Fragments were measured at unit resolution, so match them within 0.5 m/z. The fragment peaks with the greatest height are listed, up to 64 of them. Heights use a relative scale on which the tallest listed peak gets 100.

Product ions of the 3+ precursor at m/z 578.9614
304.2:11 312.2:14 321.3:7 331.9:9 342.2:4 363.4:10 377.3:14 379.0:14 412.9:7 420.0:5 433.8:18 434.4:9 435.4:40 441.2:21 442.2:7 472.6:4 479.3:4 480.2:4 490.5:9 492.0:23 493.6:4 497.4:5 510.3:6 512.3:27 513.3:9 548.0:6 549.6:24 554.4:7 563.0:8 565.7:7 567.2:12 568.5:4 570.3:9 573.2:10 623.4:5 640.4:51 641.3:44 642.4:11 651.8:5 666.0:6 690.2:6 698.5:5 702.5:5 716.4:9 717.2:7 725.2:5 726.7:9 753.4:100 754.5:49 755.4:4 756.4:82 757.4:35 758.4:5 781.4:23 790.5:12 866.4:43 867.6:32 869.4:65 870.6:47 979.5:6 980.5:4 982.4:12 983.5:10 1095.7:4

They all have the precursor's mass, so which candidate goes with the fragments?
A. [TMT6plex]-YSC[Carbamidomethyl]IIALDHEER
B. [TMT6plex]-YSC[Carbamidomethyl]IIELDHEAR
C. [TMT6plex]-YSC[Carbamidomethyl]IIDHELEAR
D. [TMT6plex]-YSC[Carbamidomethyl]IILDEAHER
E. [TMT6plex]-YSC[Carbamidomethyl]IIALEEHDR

It is D, [TMT6plex]-YSC[Carbamidomethyl]IILDEAHER. How many b and y ions does each candidate match? 14 for A, 11 for B, 12 for C, 19 for D and 10 for E.

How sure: near certain
Explained peaks:
753.4,b4+
756.4,y6+
869.4,y7+
640.4,b3+
754.5,b4+ M+1
641.3,y5+
866.4,b5+
435.4,y7++
757.4,y6+ M+1
512.3,y4+
492.0,y8++
441.2,y3+
433.8,b5++
377.3,b4++
379.0,y6++
982.4,y8+
642.4,y5+ M+1
304.2,y2+
573.2,precursor-H2O+++
490.5,b6++
716.4,b10++
513.3,y4+ M+1
442.2,y3+ M+1
979.5,b6+
980.5,b6+ M+1